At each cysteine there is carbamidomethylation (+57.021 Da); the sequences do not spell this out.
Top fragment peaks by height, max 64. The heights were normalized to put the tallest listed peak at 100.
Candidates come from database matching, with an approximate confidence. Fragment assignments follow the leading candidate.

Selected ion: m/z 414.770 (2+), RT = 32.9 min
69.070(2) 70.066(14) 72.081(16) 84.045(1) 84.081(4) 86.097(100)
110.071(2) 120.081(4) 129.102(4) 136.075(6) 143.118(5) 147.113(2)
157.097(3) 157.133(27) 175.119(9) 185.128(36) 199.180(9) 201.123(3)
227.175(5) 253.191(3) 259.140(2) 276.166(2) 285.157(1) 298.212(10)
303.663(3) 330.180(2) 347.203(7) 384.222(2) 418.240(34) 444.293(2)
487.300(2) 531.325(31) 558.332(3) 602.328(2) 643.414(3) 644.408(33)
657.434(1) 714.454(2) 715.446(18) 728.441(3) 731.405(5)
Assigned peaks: y1 = 147.113, y5 = 531.325, y6 = 644.408, y7 = 715.446, b2 = 185.128, b3 = 298.212, y1-H2O = 129.102, a2 = 157.133, int. VG = 157.097, imm. V = 72.081, imm. K-NH3 = 84.081, imm. L/I = 86.097
Rank 1: IAIVGK[+43.0058]GK (fair, 70%); ALILSGVR (speculative, 5%); another sequence or form (speculative, 25%)
The evidence is split between these peptides.
Neutral mass: 827.525 Da

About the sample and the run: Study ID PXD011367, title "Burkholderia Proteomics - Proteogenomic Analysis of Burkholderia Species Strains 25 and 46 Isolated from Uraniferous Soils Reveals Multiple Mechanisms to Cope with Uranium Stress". Species of origin: Burkholderia sp. H5.7(2011). The sample: strain: SRS-46; genome: SAMN08567954; material: cells; treatment: uranyl nitrate; dose: 1000 µM uranium; time: 1 day; medium: 4 M medium with 0.04% yeast extract. Protease for the digest: trypsin. Recorded on Q Exactive.